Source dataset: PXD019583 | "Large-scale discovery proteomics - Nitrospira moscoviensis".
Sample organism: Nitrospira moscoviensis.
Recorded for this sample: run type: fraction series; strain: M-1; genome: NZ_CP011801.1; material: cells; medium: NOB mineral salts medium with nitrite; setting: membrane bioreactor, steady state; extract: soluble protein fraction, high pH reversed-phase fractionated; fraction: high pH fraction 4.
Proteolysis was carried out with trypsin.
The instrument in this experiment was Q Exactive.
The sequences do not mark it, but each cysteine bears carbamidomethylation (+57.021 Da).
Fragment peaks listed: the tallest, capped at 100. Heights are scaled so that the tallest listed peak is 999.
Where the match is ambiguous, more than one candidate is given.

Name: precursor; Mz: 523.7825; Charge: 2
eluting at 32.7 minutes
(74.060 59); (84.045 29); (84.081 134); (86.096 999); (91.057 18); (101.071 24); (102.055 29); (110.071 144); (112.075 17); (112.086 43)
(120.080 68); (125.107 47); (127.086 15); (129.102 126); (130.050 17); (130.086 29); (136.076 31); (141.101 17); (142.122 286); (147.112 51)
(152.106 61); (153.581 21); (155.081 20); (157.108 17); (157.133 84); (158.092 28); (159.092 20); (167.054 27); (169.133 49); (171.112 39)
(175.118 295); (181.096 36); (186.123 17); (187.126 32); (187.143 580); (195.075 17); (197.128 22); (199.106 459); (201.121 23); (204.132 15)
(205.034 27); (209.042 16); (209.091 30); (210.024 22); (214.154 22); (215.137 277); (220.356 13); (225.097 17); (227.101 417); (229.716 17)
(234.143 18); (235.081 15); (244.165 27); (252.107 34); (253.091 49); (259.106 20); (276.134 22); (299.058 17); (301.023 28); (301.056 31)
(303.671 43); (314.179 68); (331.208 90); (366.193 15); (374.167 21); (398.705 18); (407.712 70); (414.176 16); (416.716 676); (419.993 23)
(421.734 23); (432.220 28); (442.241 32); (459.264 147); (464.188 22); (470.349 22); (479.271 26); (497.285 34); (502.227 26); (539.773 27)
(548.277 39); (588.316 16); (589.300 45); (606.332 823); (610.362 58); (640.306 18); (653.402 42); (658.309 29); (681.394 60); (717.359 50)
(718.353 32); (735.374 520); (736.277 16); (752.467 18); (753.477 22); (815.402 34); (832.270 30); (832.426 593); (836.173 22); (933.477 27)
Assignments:
y1: 175.118
y2: 331.208
y3: 459.264
y4: 606.332
y4^2: 303.671
y5: 735.374
y6: 832.426
y6^2: 416.716
y7: 933.477
b2: 215.137
y1-H2O: 157.108
y1-NH3: 158.092
y2-NH3: 314.179
y3-NH3: 442.241
y4-NH3: 589.300
y5-H2O: 717.359
y5-NH3: 718.353
y6-NH3: 815.402
y6-H2O^2: 407.712
b2-H2O: 197.128
a2: 187.143
internal TP-CO: 171.112
internal TP-H2O: 181.096
internal TP: 199.106
internal PE-H2O: 209.091
internal PE: 227.101
internal FQ: 276.134
internal PEF: 374.167
internal FQK[Formyl]: 432.220
internal PEFQ: 502.227
immonium T: 74.060
immonium E-H2O: 84.045
immonium L/I: 86.096
immonium Q: 101.071
immonium E: 102.055
immonium R-NH3: 112.086
immonium F: 120.080
Best match: ITPEFQK[Formyl]R (0.90)
Modifications: formylation on K7
Monoisotopic mass: 1045.5556 Da
Precursor mass error: -5.0 ppm
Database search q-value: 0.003
From protein: Peroxiredoxin (bcp3, A0A0K2GCR5)
Protein positions: 55-62
Precursor neutral mass: 1045.550 Da
Stretches of unproven order: none